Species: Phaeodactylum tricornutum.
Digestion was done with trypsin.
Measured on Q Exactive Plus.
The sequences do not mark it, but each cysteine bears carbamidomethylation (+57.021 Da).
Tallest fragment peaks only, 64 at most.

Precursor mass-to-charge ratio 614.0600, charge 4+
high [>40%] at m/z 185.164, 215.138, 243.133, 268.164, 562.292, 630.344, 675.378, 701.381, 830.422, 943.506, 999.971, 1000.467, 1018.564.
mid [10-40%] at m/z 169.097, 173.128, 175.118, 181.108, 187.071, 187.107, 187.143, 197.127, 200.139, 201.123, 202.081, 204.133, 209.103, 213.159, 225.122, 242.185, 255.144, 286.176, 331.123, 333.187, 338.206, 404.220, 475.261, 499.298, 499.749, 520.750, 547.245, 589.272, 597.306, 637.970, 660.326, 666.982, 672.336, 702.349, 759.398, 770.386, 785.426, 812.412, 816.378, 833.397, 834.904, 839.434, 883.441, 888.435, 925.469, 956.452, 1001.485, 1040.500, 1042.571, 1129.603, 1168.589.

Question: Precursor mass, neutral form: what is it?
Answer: The calculation (m/z − 1.00728) × 4 returns 2452.211 Da.

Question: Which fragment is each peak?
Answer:
* 175.118 = y1
* 202.081 = int. SGG
* 215.138 = a2
* 225.122 = b2-18
* 243.133 = b2
* 331.123 = int. SGGE
* 333.187 = y3
* 338.206 = b3-18
* 404.220 = y4
* 475.261 = y5
* 520.750 = y10^2
* 562.292 = y6
* 637.970 = y19^3
* 660.326 = b19^3
* 666.982 = y20^3
* 675.378 = y7
* 770.386 = y15^2
* 834.904 = y16^2
* 925.469 = y9
* 956.452 = y19^2
* 999.971 = y20^2
* 1000.467 = y20^2 iso1
* 1040.500 = y10
* 1168.589 = y11

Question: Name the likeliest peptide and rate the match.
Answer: ELLVSGGEEGGEKKDSYLSAASAR - near certain
Probably mixed in: VSVIEAPEGTVK, 2+, precursor 614.84. Ions: b2 187.107, b3 286.176, y6 630.344, y7 701.381, y8 830.422, y9 943.506, y10 1042.571, y11 1129.603